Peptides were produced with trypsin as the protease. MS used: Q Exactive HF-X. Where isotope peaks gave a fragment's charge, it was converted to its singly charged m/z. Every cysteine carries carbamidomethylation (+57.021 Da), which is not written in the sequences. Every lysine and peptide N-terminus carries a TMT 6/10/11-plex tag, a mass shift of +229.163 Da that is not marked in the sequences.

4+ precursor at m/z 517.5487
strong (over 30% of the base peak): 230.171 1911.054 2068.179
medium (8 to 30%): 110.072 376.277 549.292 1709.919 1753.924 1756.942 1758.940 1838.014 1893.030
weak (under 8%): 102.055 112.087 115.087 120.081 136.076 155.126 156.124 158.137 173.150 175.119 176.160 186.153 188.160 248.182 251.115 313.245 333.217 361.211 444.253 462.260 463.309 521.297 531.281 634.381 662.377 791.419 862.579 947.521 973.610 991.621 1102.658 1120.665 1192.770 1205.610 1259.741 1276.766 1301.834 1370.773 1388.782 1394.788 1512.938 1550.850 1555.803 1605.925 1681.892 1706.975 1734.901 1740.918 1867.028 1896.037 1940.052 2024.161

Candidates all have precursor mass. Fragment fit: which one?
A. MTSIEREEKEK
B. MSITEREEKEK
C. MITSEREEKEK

A = MTSIEREEKEK.

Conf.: secure, 99%
Fragment assignments: 102.055 (E immonium); 112.087 (R-NH3 immonium); 230.171 (intact tag); 333.217 (a1); 361.211 (b1); 376.277 (y1); 444.253 (b2-H2O); 462.260 (b2); 521.297 (a3); 531.281 (b3-H2O); 549.292 (b3); 634.381 (a4); 662.377 (b4); 791.419 (b5); 862.579 (y3); 947.521 (b6); 973.610 (y4-H2O); 991.621 (y4); 1102.658 (y5-H2O); 1120.665 (y5); 1205.610 (b8); 1259.741 (y6-NH3); 1276.766 (y6); 1388.782 (y7-NH3); 1605.925 (y9); 1706.975 (y10)